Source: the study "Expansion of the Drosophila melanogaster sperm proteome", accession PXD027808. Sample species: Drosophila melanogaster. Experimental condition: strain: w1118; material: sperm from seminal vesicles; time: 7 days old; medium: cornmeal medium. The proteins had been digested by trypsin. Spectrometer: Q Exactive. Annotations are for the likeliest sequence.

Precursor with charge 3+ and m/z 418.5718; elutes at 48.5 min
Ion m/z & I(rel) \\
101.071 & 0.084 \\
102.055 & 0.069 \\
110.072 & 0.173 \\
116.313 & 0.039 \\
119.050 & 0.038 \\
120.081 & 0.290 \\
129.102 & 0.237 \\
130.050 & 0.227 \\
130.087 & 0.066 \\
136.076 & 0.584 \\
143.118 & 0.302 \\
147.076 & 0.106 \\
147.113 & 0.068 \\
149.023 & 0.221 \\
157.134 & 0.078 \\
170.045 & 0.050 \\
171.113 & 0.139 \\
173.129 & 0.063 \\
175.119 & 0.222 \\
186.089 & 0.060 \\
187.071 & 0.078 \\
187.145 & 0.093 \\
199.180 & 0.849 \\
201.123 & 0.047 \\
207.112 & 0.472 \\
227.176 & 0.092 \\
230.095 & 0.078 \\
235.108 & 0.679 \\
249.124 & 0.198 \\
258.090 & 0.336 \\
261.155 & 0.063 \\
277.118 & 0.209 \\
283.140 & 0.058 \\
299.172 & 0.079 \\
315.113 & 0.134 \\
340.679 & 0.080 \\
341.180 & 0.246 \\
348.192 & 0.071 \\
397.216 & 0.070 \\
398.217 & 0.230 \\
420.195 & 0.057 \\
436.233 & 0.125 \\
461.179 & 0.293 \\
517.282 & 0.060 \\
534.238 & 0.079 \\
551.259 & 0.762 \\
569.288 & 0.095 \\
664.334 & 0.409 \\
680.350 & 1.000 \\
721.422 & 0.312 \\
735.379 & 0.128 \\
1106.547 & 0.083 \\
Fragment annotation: 147.11 y1 +K; 261.16 y2 +N; 398.22 y3 +H; 680.35 y6 +PNA; 340.68 y6^2; 397.22 y7^2 +I; 227.18 b2 +LI; 129.10 y1-18; 130.09 y1-17; 199.18 a2; 283.14 internal PNA; 348.19 internal IYA; 110.07 imm H; 136.08 imm Y
Peptide matches:
#1 LIYAIPNAHNK [0.99]
PTMs: none; Molecular formula: C58H92N16O15; Theoretical neutral mass: 1252.6928 Da; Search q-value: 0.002; Neutral mass: 1252.694 Da